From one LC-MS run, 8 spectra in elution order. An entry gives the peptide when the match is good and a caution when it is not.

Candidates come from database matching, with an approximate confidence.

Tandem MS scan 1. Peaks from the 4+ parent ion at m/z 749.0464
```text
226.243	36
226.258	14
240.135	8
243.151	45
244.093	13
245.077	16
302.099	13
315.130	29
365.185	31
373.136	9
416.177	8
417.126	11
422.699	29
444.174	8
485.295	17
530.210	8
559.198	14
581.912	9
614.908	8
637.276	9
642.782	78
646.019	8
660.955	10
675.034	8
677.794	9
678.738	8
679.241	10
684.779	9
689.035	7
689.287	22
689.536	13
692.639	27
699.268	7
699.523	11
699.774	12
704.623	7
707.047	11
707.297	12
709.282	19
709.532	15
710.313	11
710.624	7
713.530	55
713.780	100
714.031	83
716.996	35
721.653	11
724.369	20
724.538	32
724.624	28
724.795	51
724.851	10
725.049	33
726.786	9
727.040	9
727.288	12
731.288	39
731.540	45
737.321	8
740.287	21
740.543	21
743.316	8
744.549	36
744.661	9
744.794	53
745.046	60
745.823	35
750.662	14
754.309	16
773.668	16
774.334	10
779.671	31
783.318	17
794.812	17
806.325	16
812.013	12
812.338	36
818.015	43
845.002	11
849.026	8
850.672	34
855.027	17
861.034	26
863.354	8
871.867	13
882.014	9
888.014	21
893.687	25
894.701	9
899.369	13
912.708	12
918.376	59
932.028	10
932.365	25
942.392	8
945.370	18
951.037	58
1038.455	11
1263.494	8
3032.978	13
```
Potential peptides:
  AAGDEDSSSPHVHDHS(ph)PNGGDDEDGRPR - 0.98
Modified residues: phosphorylation on S16 | Bonds covered: 13 of 27
Annotated peaks: 485.295 (y4); 243.151 (y4^2); 365.185 (y6^2); 422.699 (y7^2); 642.782 (y12^2); 794.812 (y14^2); 530.210 (y14^3); 754.309 (y20^3); 783.318 (y21^3); 812.338 (y22^3); 850.672 (y23^3); 893.687 (y24^3); 932.028 (y25^3); 951.037 (y26^3); 713.530 (y26^4); 731.288 (y27^4); 315.130 (b4); 444.174 (b5); 559.198 (b6); 942.392 (y8-17); 745.823 (y14-98^2); 871.867 (y16-98^2); 1038.455 (y19-98^2); 806.325 (b16-98^2); 416.177 (a5); 744.549 (precursor-18^4); 744.794 (precursor-17^4); 244.093 (internal AGD); 302.099 (internal GDE); 373.136 (internal AGDE); 417.126 (internal GDED); 713.780 (y26^4 iso1); 714.031 (y26^4 iso2); 731.540 (y27^4 iso1); 745.046 (precursor-17^4 iso1); 932.365 (y25^3 iso1)

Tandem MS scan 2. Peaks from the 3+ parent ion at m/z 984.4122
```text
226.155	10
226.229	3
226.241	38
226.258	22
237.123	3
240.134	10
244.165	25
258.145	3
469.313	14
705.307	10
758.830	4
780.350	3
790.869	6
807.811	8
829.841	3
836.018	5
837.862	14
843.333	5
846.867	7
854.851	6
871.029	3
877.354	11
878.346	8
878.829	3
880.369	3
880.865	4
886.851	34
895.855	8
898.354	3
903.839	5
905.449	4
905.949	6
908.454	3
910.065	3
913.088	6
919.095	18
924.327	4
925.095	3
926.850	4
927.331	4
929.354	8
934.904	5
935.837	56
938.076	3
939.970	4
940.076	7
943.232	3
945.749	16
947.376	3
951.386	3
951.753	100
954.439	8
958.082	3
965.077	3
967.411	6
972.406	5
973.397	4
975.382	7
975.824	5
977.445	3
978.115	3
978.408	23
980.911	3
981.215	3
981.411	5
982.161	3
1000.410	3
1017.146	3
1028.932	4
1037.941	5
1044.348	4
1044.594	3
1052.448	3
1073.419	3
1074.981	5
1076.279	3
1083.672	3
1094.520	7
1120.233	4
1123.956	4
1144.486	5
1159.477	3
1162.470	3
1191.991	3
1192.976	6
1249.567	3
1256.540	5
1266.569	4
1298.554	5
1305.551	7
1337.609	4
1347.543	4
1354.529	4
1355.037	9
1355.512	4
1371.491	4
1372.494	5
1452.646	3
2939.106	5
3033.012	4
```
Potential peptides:
  KESGSTDGDS(ph)PTEKDAGDSNSGLS(ph)PKPK - 0.95
Modified residues: phosphorylation on S10 and phosphorylation on S24 | Bonds covered: 12 of 27
Annotated peaks: 244.165 (y2); 469.313 (y4); 1094.520 (y10); 1266.569 (y12); 1337.609 (y13); 1452.646 (y14); 790.869 (y15^2); 954.439 (y18^2); 1037.941 (y19^2); 1123.956 (y21^2); 1347.543 (y26^2); 258.145 (b2); 705.307 (b7); 877.354 (b9); 1044.348 (b10); 1371.491 (b13); 807.811 (b15^2); 843.333 (b16^2); 929.354 (b18^2); 1073.419 (b21^2); 1354.529 (b26^2); 226.155 (y2-18); 846.867 (y16-17^2); 905.449 (y18-98^2); 1028.932 (y19-18^2); 1074.981 (y21-98^2); 1298.554 (y26-98^2); 240.134 (b2-18); 1144.486 (b12-98); 758.830 (b15-98^2); 880.369 (b18-98^2); 980.911 (b20-98^2); 1192.976 (b24-98^2); 1305.551 (b26-98^2); 951.753 (precursor-98^3); 978.408 (precursor-18^3); 880.865 (b18-98^2 iso1); 905.949 (y18-98^2 iso1); 981.411 (b20-98^2 iso1); 1355.037 (b26^2 iso1); 1372.494 (b13 iso1)

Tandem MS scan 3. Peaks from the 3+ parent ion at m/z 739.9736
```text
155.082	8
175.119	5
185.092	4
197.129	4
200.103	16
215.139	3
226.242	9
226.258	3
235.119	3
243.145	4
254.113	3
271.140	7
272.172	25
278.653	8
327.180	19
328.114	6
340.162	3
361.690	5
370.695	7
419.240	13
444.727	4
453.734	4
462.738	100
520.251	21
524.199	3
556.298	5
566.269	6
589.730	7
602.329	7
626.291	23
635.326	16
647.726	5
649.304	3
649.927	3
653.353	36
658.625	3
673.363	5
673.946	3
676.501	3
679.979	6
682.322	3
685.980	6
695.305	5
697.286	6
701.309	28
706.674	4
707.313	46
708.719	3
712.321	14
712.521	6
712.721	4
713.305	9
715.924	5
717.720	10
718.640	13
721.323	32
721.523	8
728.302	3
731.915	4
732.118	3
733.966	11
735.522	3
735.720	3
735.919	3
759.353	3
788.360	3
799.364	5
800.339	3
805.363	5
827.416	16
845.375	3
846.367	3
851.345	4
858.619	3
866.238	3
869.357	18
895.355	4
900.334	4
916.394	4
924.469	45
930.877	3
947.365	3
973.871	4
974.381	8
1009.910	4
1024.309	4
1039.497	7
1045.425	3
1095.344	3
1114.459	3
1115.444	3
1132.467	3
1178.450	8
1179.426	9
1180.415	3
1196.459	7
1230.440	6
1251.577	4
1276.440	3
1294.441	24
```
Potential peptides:
  GAAASAHM(ox)SS(ph)PDDPSSPHFPR - 0.95
Modified residues: oxidation on M8 and phosphorylation on S10 | Bonds covered: 18 of 20
Annotated peaks: 175.119 (y1); 272.172 (y2); 419.240 (y3); 556.298 (y4); 278.653 (y4^2); 653.353 (y5); 327.180 (y5^2); 370.695 (y6^2); 827.416 (y7); 924.469 (y8); 462.738 (y8^2); 1039.497 (y9); 520.251 (y9^2); 1251.577 (y11); 626.291 (y11^2); 895.355 (y15^2); 930.877 (y16^2); 974.381 (y17^2); 1009.910 (y18^2); 1045.425 (y19^2); 697.286 (y19^3); 200.103 (b3); 271.140 (b4); 566.269 (b7); 713.305 (b8); 800.339 (b9); 1294.441 (b13); 647.726 (b13^2); 900.334 (b18^2); 973.871 (b19^2); 361.690 (y6-18^2); 453.734 (y8-18^2); 846.367 (y15-98^2); 340.162 (b5-18); 649.304 (b8-64); 869.357 (b10-98); 1196.459 (b13-98); 1230.440 (b13-64); 1276.440 (b13-18); 851.345 (b18-98^2); 243.145 (a4); 707.313 (precursor-98^3); 718.640 (precursor-64^3); 733.966 (precursor-18^3); 185.092 (internal PS); 235.119 (internal PH); 328.114 (internal PDD)

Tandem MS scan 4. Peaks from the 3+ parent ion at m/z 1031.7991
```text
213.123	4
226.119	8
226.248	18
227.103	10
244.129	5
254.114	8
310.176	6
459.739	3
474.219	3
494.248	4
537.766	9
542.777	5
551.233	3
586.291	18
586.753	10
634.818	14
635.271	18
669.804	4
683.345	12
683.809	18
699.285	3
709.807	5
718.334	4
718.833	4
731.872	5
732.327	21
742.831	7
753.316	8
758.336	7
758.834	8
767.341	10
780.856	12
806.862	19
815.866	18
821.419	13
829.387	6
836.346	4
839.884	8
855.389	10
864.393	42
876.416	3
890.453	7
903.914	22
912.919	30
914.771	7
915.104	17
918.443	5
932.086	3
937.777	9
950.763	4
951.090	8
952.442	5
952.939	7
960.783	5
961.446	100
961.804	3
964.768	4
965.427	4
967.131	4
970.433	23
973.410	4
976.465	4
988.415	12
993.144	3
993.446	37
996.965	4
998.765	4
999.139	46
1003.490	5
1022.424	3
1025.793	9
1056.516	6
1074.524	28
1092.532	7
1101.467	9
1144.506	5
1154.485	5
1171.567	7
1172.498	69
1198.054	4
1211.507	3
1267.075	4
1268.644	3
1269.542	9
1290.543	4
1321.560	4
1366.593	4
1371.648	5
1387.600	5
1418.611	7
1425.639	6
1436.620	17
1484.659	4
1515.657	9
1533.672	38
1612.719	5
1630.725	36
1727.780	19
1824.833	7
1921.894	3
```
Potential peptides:
  SPS(ph)PLHHHQAPPPPPPQSSFHHEQDQP - 0.55
  S(ph)PSPLHHHQAPPPPPPQSSFHHEQDQP - 0.40
Positional isomers that this scan does not fully resolve.
Annotated peaks under the best match: 244.129 (y2); 753.316 (y6); 1211.507 (y10); 1436.620 (y12); 1533.672 (y13); 767.341 (y13^2); 1630.725 (y14); 815.866 (y14^2); 1727.780 (y15); 864.393 (y15^2); 1824.833 (y16); 912.919 (y16^2); 1921.894 (y17); 961.446 (y17^2); 996.965 (y18^2); 1198.054 (y21^2); 1371.648 (y24^2); 914.771 (y24^3); 970.433 (y25^3); 699.285 (b6); 836.346 (b7); 973.410 (b8); 1101.467 (b9); 551.233 (b9^2); 1172.498 (b10); 586.753 (b10^2); 1269.542 (b11); 1366.593 (b12); 683.809 (b12^2); 732.327 (b13^2); 780.856 (b14^2); 829.387 (b15^2); 1425.639 (b25^2); 226.119 (y2-18); 227.103 (y2-17); 1321.560 (y11-18); 1418.611 (y12-18); 709.807 (y12-18^2); 1515.657 (y13-18); 758.336 (y13-18^2); 758.834 (y13-17^2); 1612.719 (y14-18); 806.862 (y14-18^2); 855.389 (y15-18^2); 903.914 (y16-18^2); 952.442 (y17-18^2); 952.939 (y17-17^2); 254.114 (b3-98); 1003.490 (b9-98); 1074.524 (b10-98); 1154.485 (b10-18); 537.766 (b10-98^2); 1171.567 (b11-98); 586.291 (b11-98^2); 634.818 (b12-98^2); 683.345 (b13-98^2); 731.872 (b14-98^2); 1144.506 (a10); 999.139 (precursor-98^3); 1025.793 (precursor-18^3); 474.219 (internal HHQA); 915.104 (y24^3 iso1)

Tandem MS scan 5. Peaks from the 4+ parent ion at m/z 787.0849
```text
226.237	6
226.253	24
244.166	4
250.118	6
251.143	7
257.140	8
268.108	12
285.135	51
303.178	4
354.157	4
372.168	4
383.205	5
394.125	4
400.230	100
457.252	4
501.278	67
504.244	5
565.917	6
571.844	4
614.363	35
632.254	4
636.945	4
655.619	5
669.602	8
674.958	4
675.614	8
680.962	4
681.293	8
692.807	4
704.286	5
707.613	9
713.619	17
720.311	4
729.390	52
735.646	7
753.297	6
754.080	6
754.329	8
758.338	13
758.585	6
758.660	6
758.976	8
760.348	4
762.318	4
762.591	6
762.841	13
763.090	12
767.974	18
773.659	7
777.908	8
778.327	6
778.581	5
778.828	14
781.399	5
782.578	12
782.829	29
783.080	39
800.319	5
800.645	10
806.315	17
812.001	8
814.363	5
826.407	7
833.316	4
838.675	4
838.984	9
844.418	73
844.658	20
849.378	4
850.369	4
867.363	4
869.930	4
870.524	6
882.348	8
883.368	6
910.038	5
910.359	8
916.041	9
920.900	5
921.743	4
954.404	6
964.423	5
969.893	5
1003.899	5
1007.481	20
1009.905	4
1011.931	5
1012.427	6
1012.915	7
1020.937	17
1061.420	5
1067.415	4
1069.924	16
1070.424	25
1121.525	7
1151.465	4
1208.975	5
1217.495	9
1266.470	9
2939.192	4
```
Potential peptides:
  FHSMEKPQFDHQNS(ph)SGSNYDDLTPQR - 0.45
  FHSMEKPQFDHQNSS(ph)GSNYDDLTPQR - 0.40
  FHSMEKPQFDHQNSSGS(ph)NYDDLTPQR - 0.10
Positional isomers that this scan does not fully resolve.
Annotated peaks under the best match: 303.178 (y2); 400.230 (y3); 501.278 (y4); 251.143 (y4^2); 614.363 (y5); 729.390 (y6); 844.418 (y7); 1007.481 (y8); 504.244 (y8^2); 1121.525 (y9); 954.404 (y24^3); 285.135 (b2); 372.168 (b3); 632.254 (b5); 760.348 (b6); 692.807 (b11^2); 1069.924 (b18^2); 713.619 (b18^3); 1151.465 (b19^2); 767.974 (b19^3); 1208.975 (b20^2); 806.315 (b20^3); 844.658 (b21^3); 882.348 (b22^3); 916.041 (b23^3); 383.205 (y3-17); 826.407 (y7-18); 354.157 (b3-18); 1003.899 (b17-18^2); 1020.937 (b18-98^2); 1061.420 (b18-17^2); 1217.495 (b21-98^2); 257.140 (a2); 762.591 (precursor-98^4); 782.578 (precursor-18^4); 782.829 (precursor-17^4); 394.125 (internal YDD); 762.841 (precursor-98^4 iso1); 763.090 (precursor-98^4 iso2); 783.080 (precursor-17^4 iso1); 1070.424 (b18^2 iso1)

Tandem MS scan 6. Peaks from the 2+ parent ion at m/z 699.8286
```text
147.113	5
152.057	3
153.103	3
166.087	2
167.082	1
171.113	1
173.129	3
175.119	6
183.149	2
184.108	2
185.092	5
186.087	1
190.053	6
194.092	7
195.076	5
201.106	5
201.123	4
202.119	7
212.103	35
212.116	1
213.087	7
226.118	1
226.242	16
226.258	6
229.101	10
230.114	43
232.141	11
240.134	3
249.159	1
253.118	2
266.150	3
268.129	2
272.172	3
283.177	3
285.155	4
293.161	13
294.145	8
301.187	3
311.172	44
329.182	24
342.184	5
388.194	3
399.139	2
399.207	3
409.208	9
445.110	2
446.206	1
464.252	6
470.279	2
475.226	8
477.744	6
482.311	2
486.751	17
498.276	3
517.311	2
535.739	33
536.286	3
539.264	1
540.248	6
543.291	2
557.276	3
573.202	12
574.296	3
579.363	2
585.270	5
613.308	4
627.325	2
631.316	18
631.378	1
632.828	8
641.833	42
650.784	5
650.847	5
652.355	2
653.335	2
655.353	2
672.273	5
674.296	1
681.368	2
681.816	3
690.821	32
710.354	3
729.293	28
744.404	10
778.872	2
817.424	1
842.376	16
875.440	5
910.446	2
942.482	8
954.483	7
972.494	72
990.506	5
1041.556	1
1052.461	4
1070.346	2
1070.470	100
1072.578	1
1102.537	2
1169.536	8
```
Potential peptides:
  QTVPMLGVSSS(ph)GR - 0.85
  QTVPMLGVSS(ph)SGR - 0.10
Positional isomers that this scan does not fully resolve.
Modified residues: phosphorylation on S11 | Bonds covered: 9 of 12
Annotated peaks under the best match: 175.119 (y1); 232.141 (y2); 399.139 (y3); 573.202 (y5); 672.273 (y6); 729.293 (y7); 842.376 (y8); 1070.470 (y10); 535.739 (y10^2); 1169.536 (y11); 585.270 (y11^2); 230.114 (b2); 329.182 (b3); 557.276 (b5); 388.194 (y4-98); 475.226 (y5-98); 574.296 (y6-98); 631.316 (y7-98); 744.404 (y8-98); 875.440 (y9-98); 972.494 (y10-98); 1052.461 (y10-18); 486.751 (y10-98^2); 536.286 (y11-98^2); 212.103 (b2-18); 213.087 (b2-17); 311.172 (b3-18); 409.208 (b4-17); 539.264 (b5-18); 540.248 (b5-17); 652.355 (b6-18); 653.335 (b6-17); 710.354 (b7-17); 202.119 (a2); 301.187 (a3); 690.821 (precursor-18^2); 171.113 (internal LG); 173.129 (internal TV-28); 201.106 (internal PM-28); 201.123 (internal TV); 229.101 (internal PM); 342.184 (internal PML); 399.207 (internal PMLG); 498.276 (internal PMLGV)

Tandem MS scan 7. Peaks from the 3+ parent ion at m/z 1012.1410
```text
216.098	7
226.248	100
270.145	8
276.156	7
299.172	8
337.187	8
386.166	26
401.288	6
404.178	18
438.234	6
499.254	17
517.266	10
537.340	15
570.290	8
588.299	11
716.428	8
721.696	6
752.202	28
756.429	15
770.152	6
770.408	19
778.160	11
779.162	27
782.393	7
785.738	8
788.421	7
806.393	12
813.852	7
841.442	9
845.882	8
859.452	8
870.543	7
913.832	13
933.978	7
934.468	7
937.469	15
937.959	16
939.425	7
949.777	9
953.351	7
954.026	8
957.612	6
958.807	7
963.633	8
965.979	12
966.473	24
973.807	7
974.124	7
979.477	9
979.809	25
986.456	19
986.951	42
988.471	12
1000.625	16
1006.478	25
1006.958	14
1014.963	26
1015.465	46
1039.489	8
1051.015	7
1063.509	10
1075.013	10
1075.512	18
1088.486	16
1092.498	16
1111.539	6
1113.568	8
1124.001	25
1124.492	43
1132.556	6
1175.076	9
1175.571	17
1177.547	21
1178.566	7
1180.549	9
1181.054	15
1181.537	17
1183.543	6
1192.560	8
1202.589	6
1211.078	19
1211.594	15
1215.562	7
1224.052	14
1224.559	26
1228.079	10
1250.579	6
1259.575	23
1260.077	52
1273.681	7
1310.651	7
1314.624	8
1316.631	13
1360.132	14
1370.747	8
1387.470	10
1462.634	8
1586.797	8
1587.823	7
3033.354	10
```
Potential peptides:
  TSQSIASLAM(ox)GPPSPSLHPS(ph)M(ox)QPSSSALR - 0.30
  TSQSIASLAM(ox)GPPSPSLHPSM(ox)QPS(ph)SSALR - 0.20
  TSQSIASLAM(ox)GPPSPS(ph)LHPSM(ox)QPSSSALR - 0.20
  TSQSIASLAM(ox)GPPSPSLHPSM(ox)QPSS(ph)SALR - 0.10
Positional isomers that this scan does not fully resolve.
Annotated peaks under the best match: 845.882 (y15^2); 986.456 (y18^2); 1014.963 (y19^2); 1088.486 (y20^2); 1124.001 (y21^2); 1180.549 (y22^2); 1224.052 (y23^2); 1259.575 (y24^2); 404.178 (b4); 517.266 (b5); 588.299 (b6); 788.421 (b8); 859.452 (b9); 1006.478 (b10); 1063.509 (b11); 937.469 (y18-98^2); 965.979 (y19-98^2); 1039.489 (y20-98^2); 1075.013 (y21-98^2); 1175.076 (y23-98^2); 1215.562 (y23-17^2); 1250.579 (y24-18^2); 1310.651 (y26-98^2); 386.166 (b4-18); 499.254 (b5-18); 570.290 (b6-18); 770.408 (b8-18); 841.442 (b9-18); 988.471 (b10-18); 979.477 (precursor-98^3); 966.473 (y19-98^2 iso1); 979.809 (precursor-98^3 iso1); 986.951 (y18^2 iso1); 1015.465 (y19^2 iso1); 1075.512 (y21-98^2 iso1); 1175.571 (y23-98^2 iso1); 1181.054 (y22^2 iso1); 1224.559 (y23^2 iso1); 1260.077 (y24^2 iso1)

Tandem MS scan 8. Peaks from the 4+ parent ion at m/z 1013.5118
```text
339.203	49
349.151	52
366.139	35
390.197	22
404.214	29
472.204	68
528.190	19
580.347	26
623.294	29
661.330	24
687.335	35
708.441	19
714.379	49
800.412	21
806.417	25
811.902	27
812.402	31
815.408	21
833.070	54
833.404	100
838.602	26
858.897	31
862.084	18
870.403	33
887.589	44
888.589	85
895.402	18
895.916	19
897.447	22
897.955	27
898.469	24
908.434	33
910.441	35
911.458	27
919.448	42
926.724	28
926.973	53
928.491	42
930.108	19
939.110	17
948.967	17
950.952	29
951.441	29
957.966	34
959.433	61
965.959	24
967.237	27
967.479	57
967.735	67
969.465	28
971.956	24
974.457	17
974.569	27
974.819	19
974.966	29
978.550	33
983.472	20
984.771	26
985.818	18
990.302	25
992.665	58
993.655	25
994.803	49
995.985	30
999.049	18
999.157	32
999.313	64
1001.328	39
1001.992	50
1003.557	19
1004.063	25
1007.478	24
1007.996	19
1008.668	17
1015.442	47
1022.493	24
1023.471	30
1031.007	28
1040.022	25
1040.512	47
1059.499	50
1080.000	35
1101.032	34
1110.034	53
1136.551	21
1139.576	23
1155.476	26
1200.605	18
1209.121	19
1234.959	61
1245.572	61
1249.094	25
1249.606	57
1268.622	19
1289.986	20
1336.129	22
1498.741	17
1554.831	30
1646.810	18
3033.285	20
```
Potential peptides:
  ANYPLQQLKPGAVSSPQLLQGAS(ph)PQMSQHLSPQVDQK - 0.65
  ANYPLQQLKPGAVSSPQLLQGASPQMSQHLS(ph)PQVDQK - 0.20
Positional isomers that this scan does not fully resolve.
Annotated peaks under the best match: 390.197 (y3); 714.379 (y6); 811.902 (y14^2); 895.402 (y15^2); 959.433 (y17^2); 1023.471 (y18^2); 1080.000 (y19^2); 1136.551 (y20^2); 1249.094 (y22^2); 833.070 (y22^3); 862.084 (y23^3); 1336.129 (y24^2); 999.157 (y28^3); 1234.959 (y34^3); 967.237 (y35^4); 349.151 (b3); 815.408 (b7); 928.491 (b8); 1554.831 (b15); 1003.557 (b19^2); 1249.606 (y11-17); 910.441 (y17-98^2); 1031.007 (y19-98^2); 911.458 (b8-17); 339.203 (internal PLQ); 580.347 (internal PLQQL); 708.441 (internal PLQQLK); 812.402 (y14^2 iso1); 833.404 (y22^3 iso1); 1004.063 (b19^2 iso1)

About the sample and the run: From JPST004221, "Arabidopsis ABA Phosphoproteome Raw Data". In terms of species, the sample is from Arabidopsis thaliana. Sample details: strain: Col-0; genotype: wild type; material: shoot; treatment: abscisic acid (ABA); dose: 50 µM; time: 90 min; extract: phosphopeptide enrichment (HAMMOC). The protein sample was treated with trypsin for digestion. Instrument: Q Exactive; fragmentation: HCD.